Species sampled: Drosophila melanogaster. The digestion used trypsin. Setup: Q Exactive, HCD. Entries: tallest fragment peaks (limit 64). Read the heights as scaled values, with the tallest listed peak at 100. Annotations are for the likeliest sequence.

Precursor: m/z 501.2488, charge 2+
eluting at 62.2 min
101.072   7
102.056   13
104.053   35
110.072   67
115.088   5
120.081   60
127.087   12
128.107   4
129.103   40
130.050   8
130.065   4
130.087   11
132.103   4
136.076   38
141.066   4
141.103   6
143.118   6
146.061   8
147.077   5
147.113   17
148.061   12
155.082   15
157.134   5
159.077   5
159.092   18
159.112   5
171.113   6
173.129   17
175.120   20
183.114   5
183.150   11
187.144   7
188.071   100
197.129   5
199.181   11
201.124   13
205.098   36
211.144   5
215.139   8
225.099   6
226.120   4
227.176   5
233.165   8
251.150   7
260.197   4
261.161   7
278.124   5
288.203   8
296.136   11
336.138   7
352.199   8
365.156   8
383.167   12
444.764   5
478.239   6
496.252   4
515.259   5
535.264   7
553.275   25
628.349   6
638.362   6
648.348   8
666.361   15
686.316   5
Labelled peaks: 104.05 = M immonium; 110.07 = H immonium; 141.07 = b2-H2O+; 159.08 = b2+; 159.09 = W immonium; 205.10 = y1+; 278.12 = b3-H2O+; 296.14 = b3+; 336.14 = y2+; 365.16 = b4-H2O+; 383.17 = b4+; 478.24 = b5-H2O+; 496.25 = b5+; 535.26 = b6-H2O+; 553.28 = b6+; 638.36 = a7+; 648.35 = b7-H2O+; 666.36 = b7+
Candidate peptides:
#1 SAHSIGLMW, 0.99
Modifications: none; Theoretical neutral mass: 1000.4800 Da; Explained intensity: 33%; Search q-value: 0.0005